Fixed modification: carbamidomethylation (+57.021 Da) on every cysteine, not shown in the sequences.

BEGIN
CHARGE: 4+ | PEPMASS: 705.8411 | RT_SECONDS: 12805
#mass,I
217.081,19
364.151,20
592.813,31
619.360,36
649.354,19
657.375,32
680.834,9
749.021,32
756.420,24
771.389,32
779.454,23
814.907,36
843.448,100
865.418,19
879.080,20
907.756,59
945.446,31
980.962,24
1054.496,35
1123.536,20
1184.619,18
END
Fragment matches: 217.081 [internal-SE] | 364.151 [internal-SEF] | 592.813 [y10^2+] | 619.360 [y5] | 649.354 [y11^2+] | 749.021 [y19^3+] | 756.420 [y6] | 771.389 [y13^2+] | 779.454 [y7-CH4SO] | 814.907 [y14^2+] | 843.448 [y7] | 907.756 [y23^3+] | 945.446 [y16^2+] | 980.962 [y17^2+] | 1054.496 [y18^2+] | 1184.619 [y10]
Best match: VSEFIHFACTSEDINNLSHALM[Oxidation]LR
ID confidence: 0.99
Modifications: oxidation on M22
Protein: Adenylosuccinate lyase (purB, Q88FR7)
Position in protein: 113-136
Taxon: Pseudomonas putida
Residues whose order the peaks leave open: S2-I5, C9-T10, E12-D13, N15-L17, A20-R24

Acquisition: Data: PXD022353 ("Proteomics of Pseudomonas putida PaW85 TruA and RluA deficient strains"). The sample derives from Pseudomonas putida KT2440. Sample conditions: strain: PaW85 (KT2440 isogenic); material: whole cells; genotype: truA deletion; medium: M9 glucose + casamino acids; time: mid-log phase. The protein sample was treated with trypsin for digestion. The peptides were measured on LTQ Orbitrap XL.